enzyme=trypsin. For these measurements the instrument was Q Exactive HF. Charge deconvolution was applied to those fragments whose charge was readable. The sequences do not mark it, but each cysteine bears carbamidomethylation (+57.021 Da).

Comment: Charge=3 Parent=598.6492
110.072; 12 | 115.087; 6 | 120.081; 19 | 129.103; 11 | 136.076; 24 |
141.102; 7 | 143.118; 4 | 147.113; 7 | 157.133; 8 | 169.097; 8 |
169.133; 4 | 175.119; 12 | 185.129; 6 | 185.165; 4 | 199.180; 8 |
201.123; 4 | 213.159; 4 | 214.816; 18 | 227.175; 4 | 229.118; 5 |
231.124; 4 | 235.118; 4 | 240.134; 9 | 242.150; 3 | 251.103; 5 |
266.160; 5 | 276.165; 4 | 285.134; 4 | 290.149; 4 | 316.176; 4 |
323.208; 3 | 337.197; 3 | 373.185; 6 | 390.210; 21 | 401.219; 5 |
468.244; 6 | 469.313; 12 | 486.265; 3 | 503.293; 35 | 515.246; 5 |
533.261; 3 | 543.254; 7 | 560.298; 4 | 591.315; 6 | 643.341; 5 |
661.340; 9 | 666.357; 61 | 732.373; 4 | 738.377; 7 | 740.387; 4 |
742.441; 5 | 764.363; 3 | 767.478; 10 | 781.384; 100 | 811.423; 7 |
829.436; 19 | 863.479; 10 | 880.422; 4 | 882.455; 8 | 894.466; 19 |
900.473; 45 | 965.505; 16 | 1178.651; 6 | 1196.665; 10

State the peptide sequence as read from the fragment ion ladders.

The neutral mass of the precursor (m/z 598.6492, 3+) is 1792.926 Da.

y ladder as read from the C-terminus, with water plus a proton (19.018) as the base:
y1 175.119: +156.101 = R
y2 276.165: +101.046 = T
y3 390.210: +114.045 = N
y4 503.293: +113.083 = L/I
y5 666.357: +163.064 = Y
y6 781.384: +115.027 = D
y7 894.466: +113.082 = L/I
y8 965.505: +71.039 = A
Spacing between the final y ion and MH+: 828.43 = unidentified residues

b ions: N-terminus first, starting mass one proton (1.007):
b2 266.160: +265.153 = possibly H + K
b4 560.298: +294.138 = possibly F + F
b5 661.340: +101.042 = T
b7 829.436: +168.096 = possibly A + P
b8 900.473: +71.037 = A

Sequence with mass gaps: (265.153 Da)(294.138 Da)T(168.096 Da)ALDYLNTR. L is written for L/I.

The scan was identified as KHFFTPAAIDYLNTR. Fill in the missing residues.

265.153 Da is KH, whose residues add up to 265.154.
294.138 Da is FF, whose residues add up to 294.137.
168.096 Da is PA, whose residues add up to 168.090.
Total: 1792.926 Da calculated, 1792.926 Da from the precursor.

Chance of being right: 99%
Peak assignments:
781.38  y6+
666.36  y5+
900.47  b8+
503.29  y4+
136.08  imm Y
390.21  y3+
829.44  b7+
120.08  imm F
894.47  y7+
965.51  y8+
110.07  imm H
175.12  y1+
661.34  b5+
240.13  int(PAA)
157.13  int(AI-CO)
169.10  int(PA)
882.46  b8-H2O+
141.10  int(PA-CO)
811.42  b7-H2O+
373.19  y3-NH3+
468.24  int(PAAID)
185.13  int(AI)
229.12  int(ID)
266.16  b2+
643.34  b5-H2O+
285.13  int(HF)
276.17  y2+
740.39  b6-H2O+
201.12  int(ID-CO)
560.30  b4+
764.36  y6-NH3+
486.27  y4-NH3+